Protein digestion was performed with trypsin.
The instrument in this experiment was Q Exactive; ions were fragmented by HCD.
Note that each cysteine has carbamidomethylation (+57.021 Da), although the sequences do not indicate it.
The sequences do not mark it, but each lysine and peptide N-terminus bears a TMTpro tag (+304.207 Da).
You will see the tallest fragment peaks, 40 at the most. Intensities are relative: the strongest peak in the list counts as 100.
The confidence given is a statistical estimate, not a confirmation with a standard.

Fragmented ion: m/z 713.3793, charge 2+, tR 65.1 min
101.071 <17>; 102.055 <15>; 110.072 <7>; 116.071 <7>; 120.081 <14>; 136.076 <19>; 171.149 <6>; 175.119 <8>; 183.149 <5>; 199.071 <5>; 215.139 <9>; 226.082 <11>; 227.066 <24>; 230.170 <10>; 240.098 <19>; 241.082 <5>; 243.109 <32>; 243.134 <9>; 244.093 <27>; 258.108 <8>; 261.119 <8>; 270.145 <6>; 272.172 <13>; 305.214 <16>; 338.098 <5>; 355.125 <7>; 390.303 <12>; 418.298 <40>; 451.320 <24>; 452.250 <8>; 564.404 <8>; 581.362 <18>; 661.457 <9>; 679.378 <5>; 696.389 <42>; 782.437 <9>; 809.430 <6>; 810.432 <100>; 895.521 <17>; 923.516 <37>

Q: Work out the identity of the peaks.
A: 261.119 = y2 +QN, 418.298 = b1 +L, 581.362 = b2 +Y, 696.389 = b3 +D, 810.432 = b4 +N, 923.516 = b5 +L, 243.109 = y2-18, 244.093 = y2-17, 390.303 = a1, 782.437 = a4, 895.521 = a5, 215.139 = int(LE-28), 240.098 = int(EQ-18), 243.134 = int(LE), 258.108 = int(EQ), 101.071 = imm. Q, 102.055 = imm. E, 136.076 = imm. Y, 305.214 = intact tag

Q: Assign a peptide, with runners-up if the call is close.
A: LYDNLLEQN (almost certain, 99%)

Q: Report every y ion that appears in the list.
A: y2.

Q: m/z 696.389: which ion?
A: That peak, m/z 696.389, is b3: the first 3 residues (LYD), charge 1+.